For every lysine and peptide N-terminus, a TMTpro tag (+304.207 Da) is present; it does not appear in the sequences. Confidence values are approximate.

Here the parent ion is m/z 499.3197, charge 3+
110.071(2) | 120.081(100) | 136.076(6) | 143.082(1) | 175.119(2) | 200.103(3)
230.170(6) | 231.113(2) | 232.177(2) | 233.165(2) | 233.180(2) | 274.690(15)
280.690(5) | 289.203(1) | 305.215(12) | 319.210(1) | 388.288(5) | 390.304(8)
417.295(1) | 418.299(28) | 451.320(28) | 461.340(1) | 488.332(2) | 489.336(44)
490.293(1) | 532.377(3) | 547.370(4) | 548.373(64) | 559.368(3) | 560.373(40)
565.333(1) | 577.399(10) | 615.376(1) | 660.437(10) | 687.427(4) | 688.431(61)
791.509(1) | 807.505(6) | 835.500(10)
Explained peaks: 451.320: y1; 548.373: y2; 274.690: y2++; 418.299: b1; 489.336: b2; 560.373: b3; 688.431: b4; 835.500: b5; 390.304: a1; 461.340: a2; 532.377: a3; 660.437: a4; 807.505: a5; 143.082: int AA; 200.103: int AQ; 120.081: F immonium; 305.215: whole tag
Peptide matches: {"LAAQFIPK": 0.99}
Modified residues: only the fixed ones
Formula: C59[13C]14H120N12[15N]4O16
Calculated mass: 1494.9419 Da
Error: -3.1 ppm
Matched intensity: 87%
Backbone bonds with an ion: 7 of 7
From protein: Apoptosis inhibitor 5 (API5, Q9BZZ5)
Organism: Homo sapiens
Observed mass: 1494.937 Da
Stretches of unproven order: none

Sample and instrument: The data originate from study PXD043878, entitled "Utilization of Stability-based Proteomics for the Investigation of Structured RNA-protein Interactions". Species: Homo sapiens. Experimental condition: strain: LNCaP; material: nuclear lysate. Enzyme: trypsin. Instrument = Orbitrap Exploris 480; fragmentation = HCD.